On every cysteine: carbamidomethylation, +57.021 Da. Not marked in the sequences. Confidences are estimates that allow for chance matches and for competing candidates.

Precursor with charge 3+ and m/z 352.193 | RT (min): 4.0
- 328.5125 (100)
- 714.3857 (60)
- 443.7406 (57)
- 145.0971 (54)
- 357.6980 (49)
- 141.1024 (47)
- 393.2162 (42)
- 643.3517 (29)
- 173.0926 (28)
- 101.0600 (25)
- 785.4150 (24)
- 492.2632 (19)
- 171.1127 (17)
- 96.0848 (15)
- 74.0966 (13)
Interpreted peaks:
| m/z | ion |
|---|---|
| 643.3517 | y5 |
| 714.3857 | y6 +A |
| 357.6980 | y6++ |
| 393.2162 | y7++ +A |
| 443.7406 | y8++ +T |
| 492.2632 | y9++ +P |
| 328.5125 | y9+++ |
| 141.1024 | a2 |
| 145.0971 | int(TA-CO) |
| 173.0926 | int(TA) |
Sequence: APTAAQDRPK (99%)
Share of listed intensity explained: 84% | Bonds covered: 5 of 9 | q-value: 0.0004 | Protein match: Peptidyl-prolyl cis-trans isomerase (fkpA, Q0RB00) | Species: Frankia alni | Residues the ladder does not order: Q6-K10

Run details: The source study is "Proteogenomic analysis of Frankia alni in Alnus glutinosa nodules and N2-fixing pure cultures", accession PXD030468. The biological material was derived from Frankia alni. Proteogenomic comparison of the nitrogen-fixing actinobacterium Frankia alni in symbiosis (Alnus glutinosa root nodules, 21 days after inoculation) with nitrogen-replete pure cultures grown on propionate and ammonium. Proteins were quantified by spectral counting to find those more or less abundant in nodules. Sample details: strain: ACN14a. Protease: trypsin. MS used: Q Exactive HF.